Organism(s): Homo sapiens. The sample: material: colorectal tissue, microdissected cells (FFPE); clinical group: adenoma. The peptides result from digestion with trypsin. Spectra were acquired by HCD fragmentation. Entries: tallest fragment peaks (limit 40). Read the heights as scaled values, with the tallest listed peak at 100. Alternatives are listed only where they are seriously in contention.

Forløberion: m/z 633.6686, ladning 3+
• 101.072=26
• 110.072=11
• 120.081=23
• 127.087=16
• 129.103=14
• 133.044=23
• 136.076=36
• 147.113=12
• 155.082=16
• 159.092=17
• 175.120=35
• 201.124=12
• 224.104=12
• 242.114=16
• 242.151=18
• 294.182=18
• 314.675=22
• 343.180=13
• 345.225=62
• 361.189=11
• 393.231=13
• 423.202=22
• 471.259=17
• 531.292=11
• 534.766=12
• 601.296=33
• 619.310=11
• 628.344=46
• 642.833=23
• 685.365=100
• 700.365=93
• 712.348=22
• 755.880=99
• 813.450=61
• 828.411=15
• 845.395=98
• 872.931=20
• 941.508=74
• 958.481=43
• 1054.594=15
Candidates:
1) LTRDDVIQIC(+57.02)GPADGIR: 0.99
Calculated mass: 1897.9680 Da
Explained intensity: 68%
Backbone bonds with an ion: 10 of 16
Species: Homo sapiens
Order not shown by the fragments: L1-D5, A13-D14, G15-I16
Peak labels: {"685.365": "y7", "845.395": "y8", "700.365": "b6", "941.508": "b8", "345.225": "y3", "813.450": "b7", "628.344": "y6", "958.481": "y9", "175.120": "y1", "601.296": "b5", "101.072": "Imm-Q", "133.044": "Imm-C(cam)", "423.202": "y8 2+", "314.675": "y6 2+", "242.151": "int IQ", "471.259": "b8 2+", "127.087": "int GP-CO", "155.082": "int GP", "1054.594": "b9", "534.766": "y10-H2O 2+", "531.292": "y5"}